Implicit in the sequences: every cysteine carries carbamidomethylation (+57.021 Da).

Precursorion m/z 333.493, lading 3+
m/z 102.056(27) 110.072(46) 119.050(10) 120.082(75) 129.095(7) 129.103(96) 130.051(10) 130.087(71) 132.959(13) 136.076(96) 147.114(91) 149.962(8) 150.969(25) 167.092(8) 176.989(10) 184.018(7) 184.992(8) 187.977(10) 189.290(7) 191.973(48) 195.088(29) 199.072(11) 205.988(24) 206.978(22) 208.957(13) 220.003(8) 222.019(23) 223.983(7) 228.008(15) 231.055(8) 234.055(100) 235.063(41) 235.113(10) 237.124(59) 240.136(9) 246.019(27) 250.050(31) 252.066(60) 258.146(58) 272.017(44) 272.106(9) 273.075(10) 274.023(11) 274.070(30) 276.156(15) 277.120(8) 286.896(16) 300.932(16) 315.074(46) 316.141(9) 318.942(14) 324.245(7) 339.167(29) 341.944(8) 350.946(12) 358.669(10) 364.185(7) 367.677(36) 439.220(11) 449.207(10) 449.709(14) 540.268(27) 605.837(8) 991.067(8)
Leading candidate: TYGHTYEK - very high, 99%
Modifications: none; Molecular formula: C45H63N11O15; Intensity explained: 42%; Backbone bonds with an ion: 7 of 7; Order taken from the database: none
Labelled peaks:
ion	m/z
imm(E)	102.056
imm(H)	110.072
y1-H2O	129.103
y1-NH3	130.087
imm(Y)	136.076
y1	147.114
a2	237.124
y2-H2O	258.146
y2	276.156
y5^2+	339.167
y6-H2O^2+	358.669
y6^2+	367.677
y3	439.220
y7^2+	449.207
y4	540.268

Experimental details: The sample was taken from Homo sapiens. Sample details: material: colorectal tissue, microdissected cells (FFPE); clinical group: adenoma. The sample was digested using trypsin. Fragmented by HCD.